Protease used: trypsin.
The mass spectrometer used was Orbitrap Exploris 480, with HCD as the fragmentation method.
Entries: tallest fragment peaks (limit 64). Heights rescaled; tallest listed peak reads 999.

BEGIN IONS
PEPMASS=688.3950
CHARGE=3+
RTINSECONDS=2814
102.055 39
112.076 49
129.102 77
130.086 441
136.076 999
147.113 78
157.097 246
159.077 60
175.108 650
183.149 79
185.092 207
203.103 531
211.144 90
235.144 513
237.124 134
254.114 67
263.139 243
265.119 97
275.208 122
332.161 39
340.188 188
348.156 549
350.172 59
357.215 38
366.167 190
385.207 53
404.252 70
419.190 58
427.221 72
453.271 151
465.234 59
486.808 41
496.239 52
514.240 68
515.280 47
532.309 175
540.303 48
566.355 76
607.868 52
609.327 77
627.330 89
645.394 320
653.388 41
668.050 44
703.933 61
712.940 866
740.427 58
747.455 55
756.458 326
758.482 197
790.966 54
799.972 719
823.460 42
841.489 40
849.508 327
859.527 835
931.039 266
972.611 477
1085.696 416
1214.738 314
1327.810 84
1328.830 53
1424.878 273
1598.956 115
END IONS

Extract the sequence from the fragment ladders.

Precursor neutral mass is 2062.163 Da (m/z 688.3950, charge state 3+).

y series read C-terminus first; origin at water plus a proton (19.018):
y1 147.113: +128.095 = K
y2 275.208: +128.095 = K
y3 404.252: +129.044 = E
y4 532.309: +128.057 = Q
y5 645.394: +113.085 = L/I
y6 758.482: +113.088 = L/I
y7 859.527: +101.045 = T
y8 972.611: +113.084 = L/I
y9 1085.696: +113.085 = L/I
y10 1214.738: +129.042 = E
y11 1327.810: +113.072 = L/I
y12 1424.878: +97.068 = P
Step from the last y ion to MH+: 638.29 = a stretch that the mass alone does not identify

b series | from N-terminus | start H+ (1.007):
b2 203.103: +202.096 = a gap that fits A + M, or C + V, or T + T (order open)
b3 366.167: +163.064 = Y
b4 465.234: +99.067 = V

Given the precursor mass, the b ion at 465.234 and the y ion at 1424.878 break bonds that are 174.07 apart: a gap that fits A + C, or S + S (order open)

Reading, N- to C-terminus: (202.096 Da)YV(174.07 Da)PLELLTLLQEKK (unresolved stretches are given as masses). Read L as L or I.

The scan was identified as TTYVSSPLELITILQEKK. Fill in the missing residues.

202.096 = TT (calculated 202.095)
174.07 = SS (calculated 174.064)
Whole peptide: calculated 2062.156 Da, measured 2062.163.

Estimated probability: 99%
Explained peaks: 102.055 is immonium E, 129.102 is y1-H2O, 130.086 is y1-NH3, 136.076 is immonium Y, 147.113 is y1, 175.108 is a2, 183.149 is internal-PL-CO, 185.092 is b2-H2O, 203.103 is b2, 211.144 is internal-PL, 235.144 is internal-YV-CO, 237.124 is internal-TY-CO, 263.139 is internal-YV, 265.119 is internal-TY, 275.208 is y2, 332.161 is internal-YVS-H2O, 340.188 is internal-PLE, 348.156 is b3-H2O, 350.172 is internal-YVS, 366.167 is b3, 385.207 is internal-SSPL, 404.252 is y3, 427.221 is internal-SPLE, 453.271 is internal-PLEL, 465.234 is b4, 486.808 is y8^2, 515.280 is y4-NH3, 532.309 is y4, 566.355 is internal-PLELI, 607.868 is y10^2, 645.394 is y5, 703.933 is y12-H2O^2, 712.940 is y12^2, 747.455 is y13-H2O^2, 756.458 is y13^2, 758.482 is y6, 790.966 is y14-H2O^2, 799.972 is y14^2, 849.508 is y15^2, 859.527 is y7, 931.039 is y16^2, 972.611 is y8, 1085.696 is y9, 1214.738 is y10, 1327.810 is y11, 1424.878 is y12